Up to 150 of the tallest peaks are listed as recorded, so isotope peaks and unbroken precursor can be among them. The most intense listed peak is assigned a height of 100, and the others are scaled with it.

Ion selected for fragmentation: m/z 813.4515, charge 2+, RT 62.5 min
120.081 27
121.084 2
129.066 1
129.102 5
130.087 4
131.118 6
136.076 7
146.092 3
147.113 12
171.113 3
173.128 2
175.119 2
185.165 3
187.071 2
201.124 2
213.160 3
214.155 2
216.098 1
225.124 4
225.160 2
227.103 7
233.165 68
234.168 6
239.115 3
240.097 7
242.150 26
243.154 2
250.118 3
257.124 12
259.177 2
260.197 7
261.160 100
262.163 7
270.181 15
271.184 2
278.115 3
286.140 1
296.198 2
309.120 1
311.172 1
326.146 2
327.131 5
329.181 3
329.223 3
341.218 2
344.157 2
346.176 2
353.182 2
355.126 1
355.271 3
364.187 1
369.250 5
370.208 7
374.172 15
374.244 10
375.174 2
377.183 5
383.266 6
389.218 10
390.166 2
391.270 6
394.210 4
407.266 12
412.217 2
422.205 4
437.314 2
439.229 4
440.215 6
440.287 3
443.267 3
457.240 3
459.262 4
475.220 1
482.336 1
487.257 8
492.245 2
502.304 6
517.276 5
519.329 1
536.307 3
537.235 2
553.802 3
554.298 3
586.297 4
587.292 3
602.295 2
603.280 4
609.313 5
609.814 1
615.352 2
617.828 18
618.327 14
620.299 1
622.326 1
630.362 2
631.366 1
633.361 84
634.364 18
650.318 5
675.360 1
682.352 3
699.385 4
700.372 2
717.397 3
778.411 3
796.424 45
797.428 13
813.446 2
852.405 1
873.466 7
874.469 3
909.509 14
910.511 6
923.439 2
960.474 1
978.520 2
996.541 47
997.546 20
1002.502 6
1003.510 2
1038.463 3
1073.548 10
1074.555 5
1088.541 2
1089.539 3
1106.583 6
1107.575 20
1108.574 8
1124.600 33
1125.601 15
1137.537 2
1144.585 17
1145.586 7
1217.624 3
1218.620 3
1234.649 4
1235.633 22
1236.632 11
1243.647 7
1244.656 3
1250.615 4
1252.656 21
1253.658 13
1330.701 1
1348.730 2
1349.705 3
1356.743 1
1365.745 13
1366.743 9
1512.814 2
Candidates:
- IFIQQSIYPEFIK, secure
Theoretical neutral mass: 1624.8865 Da
Precursor error: +1.2 ppm
Explained intensity: 76%
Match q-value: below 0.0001
Protein match: 5-carboxymethyl-2-hydroxymuconate semialdehyde dehydrogenase (hpaE, A0A6L9JJ76)
Protein's organism: Photorhabdus laumondii
Precursor neutral mass: 1624.888 Da
Peaks accounted for: 120.081 Imm-F, 121.084 Imm-F iso1, 129.102 y1-18, 130.087 y1-17, 136.076 Imm-Y, 147.113 y1, 173.128 int SI-28, 201.124 int SI, 214.155 int IQ-28, 216.098 int QS, 227.103 int PE, 233.165 a2, 234.168 a2 iso1, 242.150 int IQ, 243.154 int IQ iso1, 257.124 int QQ, 260.197 y2, 261.160 b2, 262.163 b2 iso1, 311.172 int QSI-18, 326.146 int QQS-18, 329.181 int QSI, 344.157 int QQS, 346.176 int SIY-18, 364.187 int SIY, 370.208 int IQQ, 374.172 int PEF, 374.244 b3, 375.174 int PEF iso1, 389.218 int FIQ, 390.166 int YPE, 407.266 y3, 457.240 int IQQS, 487.257 int PEFI, 492.245 int QSIY, 502.304 b4, 517.276 int FIQQ, 536.307 y4, 537.235 int YPEF, 553.802 y9-18(2+), 554.298 y9-18(2+) iso1, 615.352 y5-18, 617.828 y10-18(2+), 618.327 y10-18(2+) iso1, 630.362 b5, 633.361 y5, 634.364 y5 iso1, 699.385 b6-18, 700.372 b6-17, 717.397 b6, 778.411 y6-18, 796.424 y6, 797.428 y6 iso1, 813.446 p(2+), 909.509 y7, 910.511 y7 iso1, 996.541 y8, 997.546 y8 iso1, 1106.583 y9-18, 1107.575 y9-17, 1108.574 y9-17 iso1, 1124.600 y9, 1125.601 y9 iso1, 1234.649 y10-18, 1235.633 y10-17, 1236.632 y10-17 iso1, 1252.656 y10, 1253.658 y10 iso1, 1365.745 y11, 1366.743 y11 iso1, 1512.814 y12
Probably mixed in: IGVLVAAEGANEELIK, 2+, precursor 813.46. Ions: 171.113 b2, 270.181 b3, 383.266 b4, 482.336 b5, 631.366 y5, 873.466 y8, 1002.502 y9, 1073.548 y10, 1144.585 y11, 1243.647 y12, 1356.743 y13

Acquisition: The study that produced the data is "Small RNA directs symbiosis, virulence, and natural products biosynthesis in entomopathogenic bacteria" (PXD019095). The origin of the sample is Photorhabdus laumondii. The peptides result from digestion with trypsin. Data acquired on Q Exactive.